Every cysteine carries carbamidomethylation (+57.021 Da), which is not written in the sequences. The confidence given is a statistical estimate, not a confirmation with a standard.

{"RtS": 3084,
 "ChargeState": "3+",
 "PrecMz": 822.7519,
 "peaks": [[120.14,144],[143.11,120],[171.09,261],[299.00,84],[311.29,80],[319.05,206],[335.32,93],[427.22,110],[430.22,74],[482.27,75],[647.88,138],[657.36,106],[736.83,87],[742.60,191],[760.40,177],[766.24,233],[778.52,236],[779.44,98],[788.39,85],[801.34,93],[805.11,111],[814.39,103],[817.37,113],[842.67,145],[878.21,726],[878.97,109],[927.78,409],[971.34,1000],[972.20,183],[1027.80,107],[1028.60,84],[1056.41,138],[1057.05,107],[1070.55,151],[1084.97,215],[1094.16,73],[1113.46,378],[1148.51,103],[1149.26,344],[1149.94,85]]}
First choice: VAAGGGLSVAQEDIKVEGHAIECR
Match probability: 99%
PTMs: only the fixed ones
Theoretical neutral mass: 2465.2333 Da
Precursor mass error: +0.2 ppm
Matched intensity: 67%
Bond coverage: 13 of 23
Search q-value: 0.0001
Protein's organism: Methylorubrum extorquens
Measured neutral mass: 2465.234 Da
Order taken from the database: V1-A2, E12-K15, E17-E22, C23-R24
Labelled peaks: y2 +CR 335.32, y8 971.34, y9 +V 1070.55, y13^2+ 778.52, y14^2+ +Q 842.67, y15^2+ +A 878.21, y16^2+ +V 927.78, y17^3+ +S 647.88, y18^2+ +L 1027.80, y19^2+ +G 1056.41, y20^2+ +G 1084.97, y21^2+ +G 1113.46, y21^3+ 742.60, y22^2+ +A 1148.51, y22^3+ 766.24, b2 +VA 171.09, b4 +AG 299.00, a2 143.11, y8 isotope 972.20

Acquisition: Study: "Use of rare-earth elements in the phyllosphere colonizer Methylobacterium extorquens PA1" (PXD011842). The sample analysed here came from Methylorubrum extorquens PA1. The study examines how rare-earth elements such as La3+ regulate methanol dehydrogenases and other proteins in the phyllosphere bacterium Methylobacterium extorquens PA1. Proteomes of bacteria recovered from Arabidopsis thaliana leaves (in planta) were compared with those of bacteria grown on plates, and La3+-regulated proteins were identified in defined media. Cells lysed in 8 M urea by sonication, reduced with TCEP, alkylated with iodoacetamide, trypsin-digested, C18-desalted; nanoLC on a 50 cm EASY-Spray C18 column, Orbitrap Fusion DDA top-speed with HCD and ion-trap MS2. The protease here was trypsin. For these measurements the instrument was Orbitrap Fusion and fragmentation was done by HCD. Expect fragment mass errors of up to 0.5 m/z.